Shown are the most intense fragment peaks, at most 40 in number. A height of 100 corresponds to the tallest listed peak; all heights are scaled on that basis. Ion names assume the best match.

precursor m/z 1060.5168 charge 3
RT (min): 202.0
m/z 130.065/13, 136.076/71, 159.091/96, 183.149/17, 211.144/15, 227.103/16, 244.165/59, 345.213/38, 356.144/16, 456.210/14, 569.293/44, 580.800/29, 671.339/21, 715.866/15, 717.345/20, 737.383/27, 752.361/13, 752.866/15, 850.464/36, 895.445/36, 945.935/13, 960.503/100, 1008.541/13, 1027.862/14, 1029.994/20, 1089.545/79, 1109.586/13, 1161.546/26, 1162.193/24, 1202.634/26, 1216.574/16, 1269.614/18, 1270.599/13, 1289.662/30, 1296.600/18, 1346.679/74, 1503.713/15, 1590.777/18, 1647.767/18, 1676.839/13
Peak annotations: 960.503: y8, 159.091: imm(W), 1089.545: y9, 1346.679: y12, 136.076: imm(Y), 244.165: y2, 569.293: b5, 345.213: y3, 850.464: b8, 1289.662: y11, 737.383: b7, 1202.634: y10, 717.345: internal PEEFLT, 1647.767: b16, 1269.614: b12, 183.149: a2, 227.103: internal EP, 356.144: internal EPE, 211.144: b2, 1503.713: b14, 456.210: internal PTQE, 1008.541: b10, 1109.586: b11
Potential peptides:
1. LPTQEPALGTTC(cam)YASGWGSIEPEEFLTPK	good, 90%
2. PLTQEPALGTTC(cam)YASGWGSIEPEEFLTPK	speculative, 10%
These differ by one swap of neighbours.
PTMs: carbamidomethylation on C12
Elemental formula: C143H215N33O47S
Calculated monoisotopic mass: 3178.5169 Da
Mass error: +3.7 ppm
Intensity explained: 73%
Backbone bonds with an ion: 16 of 28
Source protein: Prostate-specific antigen (KLK3, P07288)
Position in protein: 141-169
Neutral mass: 3178.529 Da

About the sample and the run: Source organism: Homo sapiens. Recorded for this sample: material: prostate tissue (FFPE radical prostatectomy); extract: whole cell protein extract, SAX fractionated; method: Super-SILAC spike-in reference, Q Exactive. Fragmentation method: HCD.